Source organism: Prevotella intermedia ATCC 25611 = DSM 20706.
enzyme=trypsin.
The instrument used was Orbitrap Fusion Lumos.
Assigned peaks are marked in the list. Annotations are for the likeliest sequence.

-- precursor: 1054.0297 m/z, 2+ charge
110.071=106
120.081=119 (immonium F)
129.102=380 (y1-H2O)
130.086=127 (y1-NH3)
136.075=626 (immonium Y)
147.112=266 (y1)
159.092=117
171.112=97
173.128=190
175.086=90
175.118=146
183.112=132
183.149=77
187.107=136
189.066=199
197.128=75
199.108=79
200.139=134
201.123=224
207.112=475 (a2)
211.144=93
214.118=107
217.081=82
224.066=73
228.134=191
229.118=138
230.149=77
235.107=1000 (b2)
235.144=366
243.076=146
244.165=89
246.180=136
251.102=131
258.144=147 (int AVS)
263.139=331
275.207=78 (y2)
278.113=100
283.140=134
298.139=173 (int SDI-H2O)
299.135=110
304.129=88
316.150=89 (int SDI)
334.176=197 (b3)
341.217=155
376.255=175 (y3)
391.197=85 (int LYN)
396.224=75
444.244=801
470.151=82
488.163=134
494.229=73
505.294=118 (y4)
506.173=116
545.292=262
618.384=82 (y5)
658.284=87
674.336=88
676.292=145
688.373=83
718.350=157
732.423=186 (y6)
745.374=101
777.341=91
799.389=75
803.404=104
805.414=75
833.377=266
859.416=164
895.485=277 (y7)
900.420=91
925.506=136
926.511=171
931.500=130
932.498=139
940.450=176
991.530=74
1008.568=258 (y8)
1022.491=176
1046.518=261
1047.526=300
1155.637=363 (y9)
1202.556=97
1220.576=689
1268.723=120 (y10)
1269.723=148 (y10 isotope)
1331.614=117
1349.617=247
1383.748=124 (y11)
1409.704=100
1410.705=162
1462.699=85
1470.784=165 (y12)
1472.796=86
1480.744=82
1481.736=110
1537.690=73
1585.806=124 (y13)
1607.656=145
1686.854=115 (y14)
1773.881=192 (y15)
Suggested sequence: YAVSTDSDIFLYNLETKK
Reliability: firm
Mods: none | Calculated mass: 2106.0521 Da | Share of listed intensity explained: 36% | Bond coverage: 16 of 17 | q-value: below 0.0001 | Measured neutral mass: 2106.045 Da